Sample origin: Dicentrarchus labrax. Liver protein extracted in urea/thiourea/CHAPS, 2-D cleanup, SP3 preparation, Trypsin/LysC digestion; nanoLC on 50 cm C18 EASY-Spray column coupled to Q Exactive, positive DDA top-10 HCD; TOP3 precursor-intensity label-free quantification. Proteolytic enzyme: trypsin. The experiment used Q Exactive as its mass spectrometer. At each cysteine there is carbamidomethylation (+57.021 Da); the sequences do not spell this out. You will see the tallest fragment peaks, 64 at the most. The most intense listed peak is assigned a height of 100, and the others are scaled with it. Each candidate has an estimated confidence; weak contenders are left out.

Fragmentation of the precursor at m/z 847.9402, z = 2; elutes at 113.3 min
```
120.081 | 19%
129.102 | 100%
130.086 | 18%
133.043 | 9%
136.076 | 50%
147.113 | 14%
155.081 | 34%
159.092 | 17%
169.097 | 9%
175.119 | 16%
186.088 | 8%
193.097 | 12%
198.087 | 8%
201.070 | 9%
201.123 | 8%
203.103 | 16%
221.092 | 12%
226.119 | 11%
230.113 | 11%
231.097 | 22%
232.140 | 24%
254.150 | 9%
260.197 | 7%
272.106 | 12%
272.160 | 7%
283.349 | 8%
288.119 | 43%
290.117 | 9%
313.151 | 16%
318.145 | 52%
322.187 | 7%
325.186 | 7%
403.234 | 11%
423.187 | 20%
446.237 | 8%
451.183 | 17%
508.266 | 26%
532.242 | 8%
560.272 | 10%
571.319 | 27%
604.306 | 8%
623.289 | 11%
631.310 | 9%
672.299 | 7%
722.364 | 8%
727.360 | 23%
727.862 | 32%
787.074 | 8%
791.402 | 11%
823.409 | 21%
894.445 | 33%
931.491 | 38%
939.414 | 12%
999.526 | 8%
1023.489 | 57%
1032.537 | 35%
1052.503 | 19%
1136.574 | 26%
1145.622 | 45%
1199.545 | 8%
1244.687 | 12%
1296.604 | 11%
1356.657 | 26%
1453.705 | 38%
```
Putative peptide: TEGYVITPNTMDLLK
Conf.: 99%
Runners-up: none
Modifications: none | Monoisotopic mass: 1693.8597 Da | Precursor error: +3.6 ppm | Intensity explained: 38% | Precursor neutral mass: 1693.866 Da | Stretches of unproven order: T1-E2, P8-L13
Explained peaks: 129.102 y(1)-H2O; 130.086 y(1)-NH3; 136.076 imm. Y; 147.113 y(1); 203.103 a(2); 231.097 b(2); 260.197 y(2); 288.119 b(3); 313.151 int(TPN); 423.187 a(4); 451.183 b(4); 532.242 b(5)-H2O; 672.299 int(PNTMDL); 931.491 y(8); 1032.537 y(9); 1145.622 y(10); 1244.687 y(11)